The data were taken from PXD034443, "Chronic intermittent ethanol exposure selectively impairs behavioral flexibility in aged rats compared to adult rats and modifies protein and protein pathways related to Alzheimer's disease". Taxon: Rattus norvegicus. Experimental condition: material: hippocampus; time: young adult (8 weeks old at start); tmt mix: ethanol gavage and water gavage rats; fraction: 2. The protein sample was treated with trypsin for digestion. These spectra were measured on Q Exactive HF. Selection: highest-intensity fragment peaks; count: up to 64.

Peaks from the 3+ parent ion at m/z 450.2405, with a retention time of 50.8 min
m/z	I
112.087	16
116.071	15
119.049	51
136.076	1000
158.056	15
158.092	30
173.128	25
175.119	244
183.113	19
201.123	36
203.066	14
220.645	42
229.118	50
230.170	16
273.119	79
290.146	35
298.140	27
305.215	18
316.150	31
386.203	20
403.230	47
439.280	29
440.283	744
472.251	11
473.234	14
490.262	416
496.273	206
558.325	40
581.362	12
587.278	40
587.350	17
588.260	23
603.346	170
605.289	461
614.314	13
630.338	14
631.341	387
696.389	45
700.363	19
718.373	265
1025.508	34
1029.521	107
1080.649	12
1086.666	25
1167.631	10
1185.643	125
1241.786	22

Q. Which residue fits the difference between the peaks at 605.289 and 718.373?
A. A gap of 113.084 fits leucine or isoleucine (L/I), residue mass 113.084.

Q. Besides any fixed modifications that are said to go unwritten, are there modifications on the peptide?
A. Yes. Mods: a TMTpro tag on the N-terminus.

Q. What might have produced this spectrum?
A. (tmtpro)-YYLDSLDR (firm, 99%)

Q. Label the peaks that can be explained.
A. 112.087 = imm R-NH3, 136.076 = imm Y, 158.092 = y1-NH3, 173.128 = SL-CO internal, 175.119 = y1, 183.113 = SL-H2O internal, 201.123 = SL internal, 203.066 = DS internal, 229.118 = LD internal, 273.119 = y2-NH3, 290.146 = y2, 298.140 = LDS-H2O internal, 305.215 = intact tag, 316.150 = LDS internal, 386.203 = y3-NH3, 403.230 = y3, 440.283 = a1, 472.251 = y4-H2O, 473.234 = y4-NH3, 490.262 = y4, 587.278 = y5-H2O, 588.260 = y5-NH3, 603.346 = a2, 605.289 = y5, 631.341 = b2, 700.363 = y6-H2O, 718.373 = y6

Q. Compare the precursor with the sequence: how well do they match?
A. The deviation from the calculated m/z of 450.2405 is +0.1 ppm.

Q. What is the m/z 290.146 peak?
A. The peak at m/z 290.146 belongs to y2, i.e. the last 2 residues (DR), charge 1+.